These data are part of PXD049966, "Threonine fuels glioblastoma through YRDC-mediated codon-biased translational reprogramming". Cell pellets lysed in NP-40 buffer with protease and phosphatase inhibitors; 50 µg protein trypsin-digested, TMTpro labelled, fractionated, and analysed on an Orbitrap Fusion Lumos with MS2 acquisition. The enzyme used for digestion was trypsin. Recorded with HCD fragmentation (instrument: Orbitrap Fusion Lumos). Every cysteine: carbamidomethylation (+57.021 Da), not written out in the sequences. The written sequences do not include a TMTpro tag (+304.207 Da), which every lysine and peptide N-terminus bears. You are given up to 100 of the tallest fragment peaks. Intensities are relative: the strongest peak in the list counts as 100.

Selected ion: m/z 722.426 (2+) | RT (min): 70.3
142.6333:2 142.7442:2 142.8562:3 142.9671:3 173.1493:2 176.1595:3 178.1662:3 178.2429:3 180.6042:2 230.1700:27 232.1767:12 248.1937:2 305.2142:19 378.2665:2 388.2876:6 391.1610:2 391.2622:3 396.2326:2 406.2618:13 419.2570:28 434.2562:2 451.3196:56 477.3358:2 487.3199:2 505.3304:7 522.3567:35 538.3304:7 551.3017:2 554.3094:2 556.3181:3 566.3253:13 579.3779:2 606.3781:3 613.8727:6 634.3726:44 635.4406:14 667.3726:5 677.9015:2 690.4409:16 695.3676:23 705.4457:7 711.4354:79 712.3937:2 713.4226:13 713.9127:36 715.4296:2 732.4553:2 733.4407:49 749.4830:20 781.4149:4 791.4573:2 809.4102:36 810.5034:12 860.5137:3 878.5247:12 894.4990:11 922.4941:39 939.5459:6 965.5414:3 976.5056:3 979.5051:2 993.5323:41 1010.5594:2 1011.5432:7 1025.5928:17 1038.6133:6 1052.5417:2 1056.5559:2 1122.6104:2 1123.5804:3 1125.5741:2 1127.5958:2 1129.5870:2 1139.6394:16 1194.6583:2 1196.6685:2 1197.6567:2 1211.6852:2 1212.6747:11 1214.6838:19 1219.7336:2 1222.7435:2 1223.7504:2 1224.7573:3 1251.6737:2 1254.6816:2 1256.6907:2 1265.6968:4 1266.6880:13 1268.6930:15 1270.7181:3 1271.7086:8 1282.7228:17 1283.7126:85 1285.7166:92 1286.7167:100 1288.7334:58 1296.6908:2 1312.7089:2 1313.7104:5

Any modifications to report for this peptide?
No, there is none to report.

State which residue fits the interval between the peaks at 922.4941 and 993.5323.
The residue mass of alanine (A) is 71.0371, which matches the gap of 71.0382.

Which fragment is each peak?
y1 +K (451.3196); y2 +A (522.3567); y3 +L (635.4406); y4 +N (749.4830); y5 +E (878.5247); y6 +F (1025.5928); b1 +N (419.2570); b2 +F (566.3253); b3 +E (695.3676); b4 +N (809.4102); b5 +L (922.4941); b6 +A (993.5323); y2-NH3 (505.3304); y4-NH3 (732.4553); y5-H2O (860.5137); b6-NH3 (976.5056); a1 (391.2622); a2 (538.3304); a3 (667.3726); a4 (781.4149); a5 (894.4990); a6 (965.5414); precursor-H2O++ (713.4226); precursor-NH3++ (713.9127); int(FEN) (391.1610); intact tag (305.2142)

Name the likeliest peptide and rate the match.
NFENLAK
Reliability: confident

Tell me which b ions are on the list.
b1, b2, b3, b4, b5 and b6.

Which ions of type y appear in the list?
y1, y2, y3, y4, y5 and y6.

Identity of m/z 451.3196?
The ion at m/z 451.3196 is y1, corresponding to the last residue (K), charge 1+.